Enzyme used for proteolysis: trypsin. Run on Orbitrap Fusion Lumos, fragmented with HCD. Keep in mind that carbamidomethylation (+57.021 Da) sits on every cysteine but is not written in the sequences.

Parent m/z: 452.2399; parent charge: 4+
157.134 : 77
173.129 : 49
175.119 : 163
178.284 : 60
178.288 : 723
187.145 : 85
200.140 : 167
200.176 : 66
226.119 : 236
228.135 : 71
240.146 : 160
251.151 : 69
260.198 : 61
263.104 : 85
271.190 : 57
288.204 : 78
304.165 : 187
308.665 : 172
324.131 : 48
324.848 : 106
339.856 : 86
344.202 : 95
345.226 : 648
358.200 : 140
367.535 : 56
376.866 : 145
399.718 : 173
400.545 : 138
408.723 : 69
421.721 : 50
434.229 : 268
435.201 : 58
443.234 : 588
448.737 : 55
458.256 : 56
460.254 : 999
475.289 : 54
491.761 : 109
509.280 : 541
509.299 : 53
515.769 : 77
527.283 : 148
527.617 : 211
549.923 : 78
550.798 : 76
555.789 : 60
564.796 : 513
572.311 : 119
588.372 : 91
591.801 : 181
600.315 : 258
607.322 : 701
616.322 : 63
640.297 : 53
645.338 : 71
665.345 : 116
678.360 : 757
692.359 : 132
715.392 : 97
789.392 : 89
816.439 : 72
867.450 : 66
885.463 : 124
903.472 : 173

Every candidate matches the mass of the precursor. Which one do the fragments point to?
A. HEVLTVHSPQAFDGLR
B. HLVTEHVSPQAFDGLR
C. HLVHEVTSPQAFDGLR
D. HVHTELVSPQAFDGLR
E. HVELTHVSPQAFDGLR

C
b and y ions matched in the spectrum: 15 for A, 15 for B, 19 for C, 14 for D and 15 for E.

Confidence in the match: 99%
Interpreted peaks: 175.119 y(1) | 226.119 internal PQ | 251.151 b(2) | 263.104 internal FD | 288.204 y(2) | 304.165 y(5)(2+) | 308.665 b(5)(2+) | 345.226 y(3) | 358.200 b(6)(2+) | 376.866 b(10)(3+) | 399.718 b(7)-H2O(2+) | 400.545 b(11)(3+) | 408.723 b(7)(2+) | 443.234 b(8)-H2O(2+) | 460.254 y(4) | 491.761 b(9)-H2O(2+) | 555.789 b(10)-H2O(2+) | 564.796 b(10)(2+) | 591.801 b(11)-NH3(2+) | 600.315 b(11)(2+) | 607.322 y(5) | 616.322 b(5) | 678.360 y(6) | 715.392 b(6) | 789.392 y(7)-NH3 | 816.439 b(7) | 885.463 b(8)-H2O | 903.472 b(8)